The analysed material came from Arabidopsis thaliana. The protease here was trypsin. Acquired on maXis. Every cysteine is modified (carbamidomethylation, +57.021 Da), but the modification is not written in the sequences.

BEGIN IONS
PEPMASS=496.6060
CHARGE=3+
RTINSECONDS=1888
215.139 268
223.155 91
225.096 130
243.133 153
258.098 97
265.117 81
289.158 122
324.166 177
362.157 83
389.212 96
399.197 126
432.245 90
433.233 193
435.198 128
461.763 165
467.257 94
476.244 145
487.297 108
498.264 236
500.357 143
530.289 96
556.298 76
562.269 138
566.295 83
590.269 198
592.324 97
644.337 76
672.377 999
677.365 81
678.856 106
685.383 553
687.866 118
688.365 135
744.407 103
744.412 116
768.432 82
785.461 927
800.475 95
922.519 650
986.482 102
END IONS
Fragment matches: 487.30 -> y4, 672.38 -> y6 +GQ, 785.46 -> y7 +L, 922.52 -> y8 +H, 461.76 -> y8++, 530.29 -> y9++ +H, 687.87 -> y12++ +EVS, 243.13 -> b2 +LE, 566.30 -> b5 +VSH, 768.43 -> y7-NH3, 678.86 -> y12-H2O++, 215.14 -> a2, 744.41 -> precursor++, 225.10 -> SH internal, 324.17 -> VSH internal, 362.16 -> SHH internal, 399.20 -> GQNV internal, 688.37 -> y12++ isotope
Rank 1: LEVSHHLGQNVVR (confidence 0.99)
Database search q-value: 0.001
Precursor neutral mass: 1486.796 Da